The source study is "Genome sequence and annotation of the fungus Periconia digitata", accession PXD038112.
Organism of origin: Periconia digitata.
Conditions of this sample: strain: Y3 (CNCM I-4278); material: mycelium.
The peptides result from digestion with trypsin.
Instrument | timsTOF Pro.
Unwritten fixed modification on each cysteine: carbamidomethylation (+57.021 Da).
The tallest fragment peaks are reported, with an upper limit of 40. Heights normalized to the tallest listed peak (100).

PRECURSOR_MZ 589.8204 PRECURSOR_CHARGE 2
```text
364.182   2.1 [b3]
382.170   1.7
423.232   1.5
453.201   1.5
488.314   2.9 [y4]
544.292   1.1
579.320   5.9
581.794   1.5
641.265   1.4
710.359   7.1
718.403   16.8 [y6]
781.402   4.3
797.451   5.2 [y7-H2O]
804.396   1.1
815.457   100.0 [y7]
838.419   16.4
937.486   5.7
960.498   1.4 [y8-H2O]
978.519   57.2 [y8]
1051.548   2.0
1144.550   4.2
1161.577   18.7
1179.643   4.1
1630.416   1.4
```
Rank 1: SIYPETTIVR
Confidence: highly likely, 90%
Modifications: none
Formula: C53H87N13O17
Calculated mass: 1177.6343 Da
Mass error: -6.8 ppm
Intensity explained: 70%
Bonds covered: 4 of 9
From protein: NAD-dependent epimerase/dehydratase domain-containing protein (PDIGIT_LOCUS12182, A0A9W4URJ1)
Taxon: Periconia digitata
Precursor neutral mass: 1177.626 Da
Order not fixed by the main ion series: S1-I2, E5-T6, T7-R10